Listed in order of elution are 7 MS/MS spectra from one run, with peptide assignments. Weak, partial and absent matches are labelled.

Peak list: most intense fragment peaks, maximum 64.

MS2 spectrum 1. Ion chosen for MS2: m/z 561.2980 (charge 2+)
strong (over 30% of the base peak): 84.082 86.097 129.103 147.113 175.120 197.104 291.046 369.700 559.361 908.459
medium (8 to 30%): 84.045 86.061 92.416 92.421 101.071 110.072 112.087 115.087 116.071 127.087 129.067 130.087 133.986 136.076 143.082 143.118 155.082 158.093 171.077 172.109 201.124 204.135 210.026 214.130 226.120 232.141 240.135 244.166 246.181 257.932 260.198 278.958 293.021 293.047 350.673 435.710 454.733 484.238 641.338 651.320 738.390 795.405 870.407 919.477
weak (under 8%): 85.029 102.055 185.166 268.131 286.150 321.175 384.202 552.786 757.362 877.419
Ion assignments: 175.120: y1, 641.338: y7, 321.175: y7(2+), 738.390: y8, 369.700: y8(2+), 795.405: y9, 908.459: y10, 454.733: y10(2+), 214.130: b2, 384.202: b4, 651.320: b7, 158.093: y1-NH3, 286.150: y3-NH3, 197.104: b2-NH3, 552.786: p-NH3(2+), 226.120: internal-GPA, 268.131: internal-P[Oxidation]GP, 112.087: Imm-R-NH3
Proposed sequence: GRP[Oxidation]GPP[Oxidation]GPAGAR
Confidence: leaning

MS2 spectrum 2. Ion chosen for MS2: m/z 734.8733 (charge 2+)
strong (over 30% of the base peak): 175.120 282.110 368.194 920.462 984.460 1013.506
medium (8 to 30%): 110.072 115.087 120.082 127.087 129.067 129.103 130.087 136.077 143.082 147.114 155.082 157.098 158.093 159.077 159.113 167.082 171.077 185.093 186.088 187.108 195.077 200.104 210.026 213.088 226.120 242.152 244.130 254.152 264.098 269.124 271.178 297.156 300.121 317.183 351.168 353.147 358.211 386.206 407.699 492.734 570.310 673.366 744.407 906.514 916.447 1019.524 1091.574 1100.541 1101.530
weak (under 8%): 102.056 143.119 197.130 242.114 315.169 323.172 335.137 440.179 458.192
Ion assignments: 175.120: y1, 407.699: y8(2+), 984.460: y10, 492.734: y10(2+), 187.108: b2, 244.130: b3, 315.169: b4, 386.206: b5, 158.093: y1-NH3, 920.462: y10-CH4SO, 1019.524: y11-CH4SO, 226.120: b3-H2O, 297.156: b4-H2O, 368.194: b5-H2O, 159.113: a2, 358.211: a5, 200.104: internal-GAA, 242.114: internal-GPS, 242.152: internal-AAV
Proposed sequence: SVGAAVP[Oxidation]GPM[Oxidation]GPSGPR
Confidence: tentative
Close rivals: SVGAAVP[Oxidation]GP[Oxidation]MGPSGPR, doubtful
Positional isomers that this scan does not fully resolve.

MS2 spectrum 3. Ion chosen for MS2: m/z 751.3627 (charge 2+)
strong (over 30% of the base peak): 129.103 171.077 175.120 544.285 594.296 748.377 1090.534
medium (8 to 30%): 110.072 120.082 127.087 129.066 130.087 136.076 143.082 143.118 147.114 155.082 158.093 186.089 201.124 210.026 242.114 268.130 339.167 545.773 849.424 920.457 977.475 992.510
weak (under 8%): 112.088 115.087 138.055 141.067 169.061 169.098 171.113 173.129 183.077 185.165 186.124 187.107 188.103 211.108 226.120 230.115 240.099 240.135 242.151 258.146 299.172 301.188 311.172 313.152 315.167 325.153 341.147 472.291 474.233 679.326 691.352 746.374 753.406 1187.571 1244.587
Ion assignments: 175.120: y1, 544.285: y6, 691.352: y7, 748.377: y8, 849.424: y9, 920.457: y10, 977.475: y11, 1090.534: y12, 545.773: y12(2+), 1187.571: y13, 594.296: y13(2+), 1244.587: y14, 679.326: y15(2+), 158.093: y1-NH3, 240.099: b3-H2O, 230.115: a3, 115.087: internal-AA-CO, 127.087: internal-GP-CO, 129.066: internal-GA, 143.082: internal-AA, 155.082: internal-GP, 171.077: internal-P[Oxidation]G, 211.108: internal-PP[Oxidation], 242.114: internal-P[Oxidation]GA, 268.130: internal-P[Oxidation]GP, 313.152: internal-P[Oxidation]GAA, 325.153: internal-GPP[Oxidation]G, 339.167: internal-PP[Oxidation]GA, 112.088: Imm-R-NH3, 120.082: Imm-F
Proposed sequence: GSP[Oxidation]GPP[Oxidation]GATGFP[Oxidation]GAAGR
Confidence: leaning

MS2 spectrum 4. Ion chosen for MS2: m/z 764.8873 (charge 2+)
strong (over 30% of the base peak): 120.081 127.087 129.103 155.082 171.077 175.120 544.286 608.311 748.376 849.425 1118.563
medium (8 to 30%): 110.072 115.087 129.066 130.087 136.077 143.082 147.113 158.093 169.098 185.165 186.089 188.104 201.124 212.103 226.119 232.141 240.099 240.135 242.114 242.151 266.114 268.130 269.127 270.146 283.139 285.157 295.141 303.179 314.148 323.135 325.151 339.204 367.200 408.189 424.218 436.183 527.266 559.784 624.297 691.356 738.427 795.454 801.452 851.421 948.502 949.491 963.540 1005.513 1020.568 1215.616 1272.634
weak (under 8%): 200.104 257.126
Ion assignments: 175.120: y1, 232.141: y2, 303.179: y3, 544.286: y6, 691.356: y7, 748.376: y8, 849.425: y9, 948.502: y10, 1005.513: y11, 1118.563: y12, 559.784: y12(2+), 1215.616: y13, 608.311: y13(2+), 1272.634: y14, 129.066: b2, 257.126: b3, 314.148: b4, 158.093: y1-NH3, 527.266: y6-NH3, 240.099: b3-NH3, 115.087: internal-AA-CO, 127.087: internal-GP-CO, 143.082: internal-AA, 155.082: internal-GP, 171.077: internal-P[Oxidation]G, 186.089: internal-QG, 200.104: internal-AQ, 201.124: internal-VT, 242.114: internal-P[Oxidation]GA, 268.130: internal-GPP[Oxidation], 270.146: internal-P[Oxidation]GV, 283.139: internal-QGP, 325.151: internal-GPP[Oxidation]G, 367.200: internal-PP[Oxidation]GV, 120.081: Imm-F
Proposed sequence: GAQGPP[Oxidation]GVTGFP[Oxidation]GAAGR
Confidence: leaning

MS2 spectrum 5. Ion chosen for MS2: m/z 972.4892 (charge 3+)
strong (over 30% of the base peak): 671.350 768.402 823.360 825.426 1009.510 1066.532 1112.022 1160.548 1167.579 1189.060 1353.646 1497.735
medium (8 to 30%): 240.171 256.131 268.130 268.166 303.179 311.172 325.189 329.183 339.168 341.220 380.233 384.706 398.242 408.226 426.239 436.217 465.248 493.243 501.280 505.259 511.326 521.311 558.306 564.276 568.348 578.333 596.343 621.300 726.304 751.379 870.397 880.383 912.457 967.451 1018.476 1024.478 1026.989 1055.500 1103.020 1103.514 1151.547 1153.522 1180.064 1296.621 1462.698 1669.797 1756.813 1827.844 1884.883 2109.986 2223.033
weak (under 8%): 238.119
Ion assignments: 303.179: y3, 501.280: y5, 558.306: y6, 671.350: y7, 768.402: y8, 384.706: y8(2+), 825.426: y9, 912.457: y10, 1009.510: y11, 505.259: y11(2+), 1066.532: y12, 1167.579: y13, 1296.621: y14, 1353.646: y15, 1026.989: y23(2+), 2109.986: y24, 1055.500: y24(2+), 2223.033: y25, 1112.022: y25(2+), 1160.548: y26(2+), 1189.060: y27(2+), 329.183: b4, 426.239: b5, 596.343: b7, 751.379: y8-NH3, 1018.476: y23-NH3(2+), 1103.020: y25-H2O(2+), 1103.514: y25-NH3(2+), 1151.547: y26-H2O(2+), 1180.064: y27-H2O(2+), 311.172: b4-H2O, 408.226: b5-H2O, 521.311: b6-H2O, 578.333: b7-H2O, 398.242: a5, 568.348: a7, 238.119: internal-TGP-H2O, 256.131: internal-TGP, 268.130: internal-GPP[Oxidation], 268.166: internal-GPI, 325.189: internal-GPIG, 339.168: internal-PSGP
Proposed sequence: GLTGPIGPP[Oxidation]GP[Oxidation]AGASGDKGETGPSGPP[Oxidation]GPTGAR
Confidence: leaning

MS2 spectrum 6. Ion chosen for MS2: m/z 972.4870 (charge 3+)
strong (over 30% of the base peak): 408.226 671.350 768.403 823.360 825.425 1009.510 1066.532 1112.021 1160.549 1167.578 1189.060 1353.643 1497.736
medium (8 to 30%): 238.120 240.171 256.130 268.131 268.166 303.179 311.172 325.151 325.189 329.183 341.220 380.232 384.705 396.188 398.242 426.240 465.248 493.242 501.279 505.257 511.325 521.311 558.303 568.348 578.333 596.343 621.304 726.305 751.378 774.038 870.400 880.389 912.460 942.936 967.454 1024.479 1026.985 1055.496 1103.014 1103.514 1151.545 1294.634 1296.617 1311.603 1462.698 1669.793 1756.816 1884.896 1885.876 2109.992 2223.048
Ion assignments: 303.179: y3, 501.279: y5, 558.303: y6, 671.350: y7, 768.403: y8, 384.705: y8(2+), 825.425: y9, 912.460: y10, 1009.510: y11, 505.257: y11(2+), 1066.532: y12, 1167.578: y13, 1296.617: y14, 1353.643: y15, 1026.985: y23(2+), 2109.992: y24, 1055.496: y24(2+), 2223.048: y25, 1112.021: y25(2+), 1160.549: y26(2+), 1189.060: y27(2+), 329.183: b4, 426.240: b5, 596.343: b7, 751.378: y8-NH3, 1103.014: y25-H2O(2+), 1103.514: y25-NH3(2+), 1151.545: y26-H2O(2+), 311.172: b4-H2O, 408.226: b5-H2O, 521.311: b6-H2O, 578.333: b7-H2O, 398.242: a5, 568.348: a7, 238.120: internal-TGP-H2O, 256.130: internal-TGP, 268.131: internal-GPP[Oxidation], 268.166: internal-GPI, 325.151: internal-GPP[Oxidation]G, 325.189: internal-GPIG
Proposed sequence: GLTGPIGPP[Oxidation]GP[Oxidation]AGASGDKGETGPSGPP[Oxidation]GPTGAR
Confidence: leaning

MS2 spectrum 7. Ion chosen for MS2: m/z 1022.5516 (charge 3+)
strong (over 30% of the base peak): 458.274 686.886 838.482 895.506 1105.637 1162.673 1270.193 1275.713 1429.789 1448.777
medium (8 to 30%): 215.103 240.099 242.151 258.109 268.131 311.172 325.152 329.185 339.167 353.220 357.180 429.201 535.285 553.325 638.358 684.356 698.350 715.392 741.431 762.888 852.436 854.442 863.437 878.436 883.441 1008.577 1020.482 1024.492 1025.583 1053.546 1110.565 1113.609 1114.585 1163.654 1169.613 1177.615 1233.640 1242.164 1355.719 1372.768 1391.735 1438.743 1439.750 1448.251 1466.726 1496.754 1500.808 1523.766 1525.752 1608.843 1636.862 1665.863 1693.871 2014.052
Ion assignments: 458.274: y4, 741.431: y7, 838.482: y8, 895.506: y9, 1008.577: y10, 1105.637: y11, 553.325: y11(2+), 1162.673: y12, 1275.713: y13, 638.358: y13(2+), 1372.768: y14, 686.886: y14(2+), 1429.789: y15, 715.392: y15(2+), 1500.808: y16, 1113.609: y24(2+), 1270.193: y27(2+), 1391.735: y30(2+), 1448.251: y31(2+), 1053.546: b11, 698.350: b15(2+), 1636.862: b18, 1693.871: b19, 1114.585: b25(2+), 1355.719: y14-NH3, 1439.750: y31-NH3(2+), 1608.843: a18, 240.099: internal-P[Oxidation]GS-H2O, 242.151: internal-GLA, 258.109: internal-P[Oxidation]GS, 268.131: internal-GPP[Oxidation], 325.152: internal-GPP[Oxidation]G, 339.167: internal-AGPP[Oxidation], 357.180: internal-P[Oxidation]GSV
Proposed sequence: GLP[Oxidation]GSVGQQGRP[Oxidation]GATGLAGPP[Oxidation]GPLGPP[Oxidation]GLP[Oxidation]GLR
Confidence: leaning

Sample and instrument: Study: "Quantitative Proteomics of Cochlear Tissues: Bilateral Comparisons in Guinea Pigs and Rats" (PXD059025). Species listed for the study: Rattus norvegicus and Cavia porcellus. Experimental condition: run type: fraction series; material: cochlea (whole tissue); health: healthy; extract: SDS-PAGE in-gel trypsin digest; fraction: gel slice 2. The digest was prepared with trypsin. Peptides were fragmented with HCD and the spectra were recorded on Q Exactive.